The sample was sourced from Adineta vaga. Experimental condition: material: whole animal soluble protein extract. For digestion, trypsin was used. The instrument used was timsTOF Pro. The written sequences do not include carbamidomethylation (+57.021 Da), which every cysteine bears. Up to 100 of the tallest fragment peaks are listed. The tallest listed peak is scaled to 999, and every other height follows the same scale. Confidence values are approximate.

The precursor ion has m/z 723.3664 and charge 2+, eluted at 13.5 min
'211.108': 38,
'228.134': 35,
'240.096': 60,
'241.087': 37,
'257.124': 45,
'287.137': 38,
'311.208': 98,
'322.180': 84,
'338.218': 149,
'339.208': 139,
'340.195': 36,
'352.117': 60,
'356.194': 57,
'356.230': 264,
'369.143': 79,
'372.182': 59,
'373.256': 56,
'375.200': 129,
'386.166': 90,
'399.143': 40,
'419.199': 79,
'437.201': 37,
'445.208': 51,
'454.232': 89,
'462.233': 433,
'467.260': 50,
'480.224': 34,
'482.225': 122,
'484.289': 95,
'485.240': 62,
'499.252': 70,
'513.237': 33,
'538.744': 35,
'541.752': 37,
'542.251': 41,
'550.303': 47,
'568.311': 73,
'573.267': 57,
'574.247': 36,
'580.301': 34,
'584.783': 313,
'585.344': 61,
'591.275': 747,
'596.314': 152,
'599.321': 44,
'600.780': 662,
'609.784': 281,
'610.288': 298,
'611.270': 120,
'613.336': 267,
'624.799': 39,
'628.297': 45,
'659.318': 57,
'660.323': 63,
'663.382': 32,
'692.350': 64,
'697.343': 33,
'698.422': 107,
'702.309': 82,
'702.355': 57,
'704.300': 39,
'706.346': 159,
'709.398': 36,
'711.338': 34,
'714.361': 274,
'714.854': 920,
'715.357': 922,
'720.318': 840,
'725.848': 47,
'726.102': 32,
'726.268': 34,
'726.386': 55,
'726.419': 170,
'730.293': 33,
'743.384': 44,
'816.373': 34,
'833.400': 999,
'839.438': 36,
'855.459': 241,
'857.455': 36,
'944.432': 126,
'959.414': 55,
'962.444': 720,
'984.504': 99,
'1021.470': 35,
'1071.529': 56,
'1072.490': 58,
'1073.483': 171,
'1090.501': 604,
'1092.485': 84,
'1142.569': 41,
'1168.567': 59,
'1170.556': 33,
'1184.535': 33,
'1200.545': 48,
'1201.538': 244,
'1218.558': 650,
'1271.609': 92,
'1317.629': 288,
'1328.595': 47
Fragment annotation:
833.400  y7
715.357  precursor-NH3++ 13C
714.854  precursor-NH3++
720.318  y6
591.275  y5
962.444  y8
600.780  y10-H2O++
1218.558  y10
1090.501  y9
462.233  y4
610.288  y10++ 13C
1317.629  y11
609.784  y10++
714.361  precursor-H2O++
613.336  b5
356.230  b3
1201.538  y10-NH3
855.459  b7
1073.483  y9-NH3
726.419  b6
338.218  b3-H2O
339.208  b3-NH3
375.200  y3
944.432  y8-H2O
698.422  a6
984.504  b8
484.289  b4
1271.609  b11
386.166  int(QQE)
702.309  y6-H2O
499.252  int(QQEL)
485.240  int(VQQE)
1072.490  y9-H2O
573.267  y5-H2O
659.318  y11++
356.194  int(VQQ)
1071.529  b9
445.208  y4-NH3
467.260  b4-NH3
1200.545  y10-H2O
257.124  int(QQ)
1142.569  b10
287.137  y2-NH3
574.247  y5-NH3
709.398  b6-NH3
228.134  int(VQ)
816.373  y7-NH3
Potential peptides:
* KVQQELEESAER (firm)
Molecular formula: C59H100N18O24
Precursor error: +1.7 ppm
Matched intensity: 79%
Bond coverage: 11 of 11
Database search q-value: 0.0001
Measured neutral mass: 1444.718 Da